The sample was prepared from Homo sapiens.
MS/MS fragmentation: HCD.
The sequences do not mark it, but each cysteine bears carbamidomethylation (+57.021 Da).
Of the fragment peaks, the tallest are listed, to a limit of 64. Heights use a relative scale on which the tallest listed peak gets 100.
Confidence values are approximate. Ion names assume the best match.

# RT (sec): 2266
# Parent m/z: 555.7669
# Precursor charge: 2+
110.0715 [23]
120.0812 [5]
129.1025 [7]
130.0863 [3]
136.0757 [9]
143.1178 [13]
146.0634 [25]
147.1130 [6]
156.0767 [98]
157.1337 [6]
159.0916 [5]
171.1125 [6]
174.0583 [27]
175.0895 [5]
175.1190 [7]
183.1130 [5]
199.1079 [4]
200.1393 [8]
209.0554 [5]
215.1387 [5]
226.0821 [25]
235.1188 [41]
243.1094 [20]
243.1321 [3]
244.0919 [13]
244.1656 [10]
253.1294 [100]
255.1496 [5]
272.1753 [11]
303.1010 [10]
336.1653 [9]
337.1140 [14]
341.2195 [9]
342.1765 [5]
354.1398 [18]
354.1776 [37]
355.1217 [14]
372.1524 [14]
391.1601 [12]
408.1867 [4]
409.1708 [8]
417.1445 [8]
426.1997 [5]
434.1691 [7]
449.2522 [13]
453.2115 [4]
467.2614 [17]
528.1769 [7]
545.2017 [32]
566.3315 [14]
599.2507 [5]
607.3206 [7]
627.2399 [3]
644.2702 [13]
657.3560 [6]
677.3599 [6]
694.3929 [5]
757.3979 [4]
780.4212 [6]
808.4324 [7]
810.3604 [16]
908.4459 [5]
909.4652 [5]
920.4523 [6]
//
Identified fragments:
y2+	253.13
y1+	156.08
y2-H2O+	235.12
y3+	354.18
b4+	545.20
b1+	174.06
internal EN-H2O	226.08
a1+	146.06
Imm-H	110.07
internal NQ	243.11
internal ENQ-H2O	354.14
y4+	467.26
internal ENQ	372.15
y5+	566.33
internal EN	244.09
y4-H2O+	449.25
b5+	644.27
b2+	303.10
y3-H2O+	336.17
internal QVL	341.22
b3+	417.14
y7+	808.43
b4-NH3+	528.18
internal TP-CO	171.11
y6-NH3+	677.36
y8-NH3+	920.45
internal NQV	342.18
internal LT	215.14
y6+	694.39
internal TP	199.11
b5-NH3+	627.24
Potential peptides:
1) [Acetyl]-MENQVLTPH, probability 0.99
Mods: acetylation on the N-terminus; Formula: C47H75N13O16S; Species: Homo sapiens; Order taken from the database: none